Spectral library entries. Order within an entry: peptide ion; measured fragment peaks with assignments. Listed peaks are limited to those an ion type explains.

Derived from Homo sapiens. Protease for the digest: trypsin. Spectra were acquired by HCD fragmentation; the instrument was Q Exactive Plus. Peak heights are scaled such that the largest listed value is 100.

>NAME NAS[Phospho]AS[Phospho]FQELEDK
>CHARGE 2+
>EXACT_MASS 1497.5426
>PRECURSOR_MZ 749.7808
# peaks
102.055;13 imm. E
120.081;13 imm. F
129.102;80 y1-H2O+
130.086;25 y1-NH3+
147.113;50 y1+
158.092;76 a2+
169.061;17 b2-NH3+
186.087;45 b2+
255.109;100 b3-H3PO4+
262.140;83 y2+
326.146;12 b4-H3PO4+
373.172;34 y3-H2O+
391.182;30 y3+
504.267;44 y4+
633.309;37 y5+
744.341;14 y6-NH3+
761.368;22 y6+
908.434;29 y7+
977.458;33 y8-H3PO4+
1048.494;54 y9-H3PO4+
1215.497;11 y10-H3PO4+
END
P(correct): 99%

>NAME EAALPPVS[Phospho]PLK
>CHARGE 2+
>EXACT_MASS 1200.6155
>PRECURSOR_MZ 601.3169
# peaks
102.055;4 a1+
129.102;6 y1-H2O+
147.113;6 y1+
173.092;20 a2+
183.076;11 b2-H2O+
201.087;48 b2+
211.144;4 internal-LP
254.113;24 b3-H2O+
272.124;63 b3+
294.181;4 internal-PPV
357.250;5 y3+
360.226;17 y7-H3PO4++
409.212;19 y7++
426.271;11 y4-H3PO4+
461.180;9 internal-PPVS[Phospho]
525.339;5 y5-H3PO4+
622.391;19 y6-H3PO4+
671.315;7 internal-PPVS[Phospho]PL
719.445;100 y7-H3PO4+
799.409;13 y7-H2O+
817.421;52 y7+
832.530;4 y8-H3PO4+
903.559;3 y9-H3PO4+
END
P(correct): 99%

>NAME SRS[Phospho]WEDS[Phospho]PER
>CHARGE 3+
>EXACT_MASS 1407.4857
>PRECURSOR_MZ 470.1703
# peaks
102.056;44 imm. E
112.087;11 imm. R-NH3
159.092;82 imm. W
175.119;100 y1+
201.110;29 y3++
227.115;25 b2-NH3+
244.142;38 b2+
250.123;27 b4-H3PO4++
286.150;27 y2-H2O+
293.135;24 y5-H3PO4++
304.162;40 y2+
313.161;32 b3-H3PO4+
401.215;65 y3+
499.240;75 b4-H3PO4+
585.262;87 y5-H3PO4+
628.283;20 b5-H3PO4+
END
P(correct): 98%

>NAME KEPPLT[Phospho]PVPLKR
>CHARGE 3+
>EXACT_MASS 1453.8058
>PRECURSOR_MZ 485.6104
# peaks
175.119;47 y1+
240.134;24 b2-H2O+
257.178;26 y4++
294.180;10 internal-PVP
373.216;12 b7-H3PO4++
396.757;22 y7-H3PO4++
501.825;11 y9-H3PO4++
513.351;100 y4+
550.354;39 y10-H3PO4++
599.338;11 y10++
648.373;23 b6-H3PO4+
709.472;20 y6+
END
P(correct): 99%